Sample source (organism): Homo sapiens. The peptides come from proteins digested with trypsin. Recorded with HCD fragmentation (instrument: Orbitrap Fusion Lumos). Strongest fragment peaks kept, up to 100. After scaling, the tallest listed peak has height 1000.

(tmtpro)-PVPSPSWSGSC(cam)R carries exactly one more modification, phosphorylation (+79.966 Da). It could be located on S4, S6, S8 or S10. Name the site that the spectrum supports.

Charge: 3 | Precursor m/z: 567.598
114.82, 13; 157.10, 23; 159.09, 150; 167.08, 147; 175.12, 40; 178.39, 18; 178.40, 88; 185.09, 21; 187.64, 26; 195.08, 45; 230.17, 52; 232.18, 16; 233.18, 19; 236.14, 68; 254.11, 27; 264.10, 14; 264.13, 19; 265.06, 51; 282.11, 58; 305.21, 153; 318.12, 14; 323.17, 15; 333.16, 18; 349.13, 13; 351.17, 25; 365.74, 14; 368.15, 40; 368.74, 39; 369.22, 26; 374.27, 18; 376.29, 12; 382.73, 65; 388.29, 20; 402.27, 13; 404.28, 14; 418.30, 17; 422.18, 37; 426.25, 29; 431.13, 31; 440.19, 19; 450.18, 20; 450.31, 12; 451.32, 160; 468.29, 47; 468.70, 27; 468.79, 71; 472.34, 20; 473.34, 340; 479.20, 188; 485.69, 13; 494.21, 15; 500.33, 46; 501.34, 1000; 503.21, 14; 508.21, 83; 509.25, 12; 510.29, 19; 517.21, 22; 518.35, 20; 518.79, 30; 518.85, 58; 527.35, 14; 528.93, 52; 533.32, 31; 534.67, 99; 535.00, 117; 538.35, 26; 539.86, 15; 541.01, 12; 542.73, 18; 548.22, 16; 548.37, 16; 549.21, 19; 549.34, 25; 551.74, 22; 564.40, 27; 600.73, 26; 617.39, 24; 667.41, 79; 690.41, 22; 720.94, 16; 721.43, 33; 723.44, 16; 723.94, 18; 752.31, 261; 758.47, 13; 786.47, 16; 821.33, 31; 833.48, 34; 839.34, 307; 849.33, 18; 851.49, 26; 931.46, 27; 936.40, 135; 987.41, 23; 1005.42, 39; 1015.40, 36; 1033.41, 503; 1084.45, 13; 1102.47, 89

S4, not S6, is consistent with y8^2+ at 468.70, y7 at 839.34 and y8 at 936.40. The ion evidence from y6 at 752.31, y7 at 839.34 and y8 at 936.40 matches a modified S4 and not a modification on S8. The modification must be on S4, not on S10, to fit y4 at 479.20, y6 at 752.31 and y7 at 839.34. The site is S4, that is, (tmtpro)-PVPS(ph)PSWSGSC(cam)R.

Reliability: firm
Fragment matches: 175.12 -> y1; 422.18 -> y3; 479.20 -> y4; 752.31 -> y6; 839.34 -> y7; 936.40 -> y8; 468.70 -> y8^2+; 600.73 -> y10^2+; 402.27 -> b1; 501.34 -> b2; 318.12 -> y2-17; 548.22 -> y5-18; 549.21 -> y5-17; 368.15 -> y6-17^2+; 821.33 -> y7-18; 1005.42 -> y9-98; 503.21 -> y9-98^2+; 1102.47 -> y10-98; 551.74 -> y10-98^2+; 667.41 -> b4-98; 851.49 -> b6-98; 931.46 -> b6-18; 374.27 -> a1; 473.34 -> a2; 157.10 -> internal-PS-28; 167.08 -> internal-PS-18; 185.09 -> internal-PS; 265.06 -> internal-PS(ph); 159.09 -> immonium W; 305.21 -> cleaved tag